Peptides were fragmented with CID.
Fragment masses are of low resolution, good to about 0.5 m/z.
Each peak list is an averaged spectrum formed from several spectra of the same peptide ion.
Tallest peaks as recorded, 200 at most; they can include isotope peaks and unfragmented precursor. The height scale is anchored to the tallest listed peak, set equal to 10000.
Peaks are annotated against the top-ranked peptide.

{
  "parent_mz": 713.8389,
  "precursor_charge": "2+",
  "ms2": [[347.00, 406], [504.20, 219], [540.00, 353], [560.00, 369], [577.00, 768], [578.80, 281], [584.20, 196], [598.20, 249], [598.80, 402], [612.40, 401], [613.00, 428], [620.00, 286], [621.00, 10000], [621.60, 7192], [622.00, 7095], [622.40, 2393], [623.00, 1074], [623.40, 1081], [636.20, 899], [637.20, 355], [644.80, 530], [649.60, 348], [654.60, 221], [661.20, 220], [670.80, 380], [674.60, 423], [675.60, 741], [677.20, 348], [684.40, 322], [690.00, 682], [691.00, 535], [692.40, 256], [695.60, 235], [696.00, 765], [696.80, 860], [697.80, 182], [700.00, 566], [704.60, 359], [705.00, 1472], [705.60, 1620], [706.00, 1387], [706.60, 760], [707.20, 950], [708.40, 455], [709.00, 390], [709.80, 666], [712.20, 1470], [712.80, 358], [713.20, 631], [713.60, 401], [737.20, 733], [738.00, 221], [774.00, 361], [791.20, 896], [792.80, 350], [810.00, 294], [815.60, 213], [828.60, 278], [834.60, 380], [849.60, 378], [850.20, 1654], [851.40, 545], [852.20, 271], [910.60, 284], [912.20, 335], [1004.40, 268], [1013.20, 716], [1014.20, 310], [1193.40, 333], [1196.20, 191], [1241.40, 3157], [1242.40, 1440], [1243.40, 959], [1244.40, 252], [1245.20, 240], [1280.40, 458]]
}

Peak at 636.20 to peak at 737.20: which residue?
The two peaks differ by 101.00; this matches threonine (T), residue mass 101.05.

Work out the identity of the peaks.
[(621.00, "y10++"), (1241.40, "y10"), (850.20, "y7"), (705.60, "precursor-NH3++"), (1242.40, "y10 iso1"), (636.20, "y5"), (791.20, "b7"), (577.00, "b5"), (737.20, "y6"), (1013.20, "y8"), (690.00, "b6"), (1280.40, "b11"), (347.00, "y3"), (560.00, "b5-NH3"), (637.20, "y5 iso1"), (1193.40, "b10"), (1014.20, "y8 iso1")]

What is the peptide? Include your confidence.
#1 GQPMYLTC[+57.0215]ELSK (prob. 99%)